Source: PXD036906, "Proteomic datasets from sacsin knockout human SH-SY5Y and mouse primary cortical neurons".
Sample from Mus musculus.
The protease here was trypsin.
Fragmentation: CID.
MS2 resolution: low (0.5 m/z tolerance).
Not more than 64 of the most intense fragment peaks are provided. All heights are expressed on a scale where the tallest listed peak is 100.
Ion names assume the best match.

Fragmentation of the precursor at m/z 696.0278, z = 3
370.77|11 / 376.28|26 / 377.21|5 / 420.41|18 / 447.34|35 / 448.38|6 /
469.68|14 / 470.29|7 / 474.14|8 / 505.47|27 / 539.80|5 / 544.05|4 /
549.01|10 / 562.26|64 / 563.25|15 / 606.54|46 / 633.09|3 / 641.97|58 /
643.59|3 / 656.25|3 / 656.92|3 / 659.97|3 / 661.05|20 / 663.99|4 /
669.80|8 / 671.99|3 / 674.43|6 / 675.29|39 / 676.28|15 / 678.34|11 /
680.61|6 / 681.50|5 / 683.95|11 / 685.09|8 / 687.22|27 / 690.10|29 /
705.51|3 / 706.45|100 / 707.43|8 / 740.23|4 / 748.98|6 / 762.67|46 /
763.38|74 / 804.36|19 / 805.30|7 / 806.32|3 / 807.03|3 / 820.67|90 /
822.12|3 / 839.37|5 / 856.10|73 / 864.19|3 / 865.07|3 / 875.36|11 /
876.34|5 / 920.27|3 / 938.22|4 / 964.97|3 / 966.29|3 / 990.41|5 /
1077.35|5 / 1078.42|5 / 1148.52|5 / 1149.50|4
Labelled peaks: y1 = 376.28 | y2 = 447.34 | y3 = 562.26 | y4 = 675.29 | y5 = 804.36 | y6 = 875.36 | y7 = 990.41 | y8 = 1077.35 | y9 = 1148.52 | y13++ = 807.03 | b2 = 474.14 | b4 = 740.23 | b4++ = 370.77 | b5 = 839.37 | b5++ = 420.41 | b6++ = 469.68 | b7++ = 505.47 | b8++ = 549.01 | b9++ = 606.54 | b10++ = 641.97 | b11++ = 706.45 | b12++ = 762.67 | b13++ = 820.67 | b14++ = 856.10 | parent-H2O+++ = 690.10 | y1 13C = 377.21 | y2 13C = 448.38 | y3 13C = 563.25 | y4 13C = 676.28 | y5 13C = 805.30 | y6 13C = 876.34 | y9 13C = 1149.50
Peptide: [+229.1629]-EDEHVVASDAELDAK[+229.1629]
Reliability: 99%
Chemical formula: C83[13C]8H146N20[15N]2O33
Theoretical neutral mass: 2085.0632 Da
Matched intensity: 76%
Observed mass: 2085.062 Da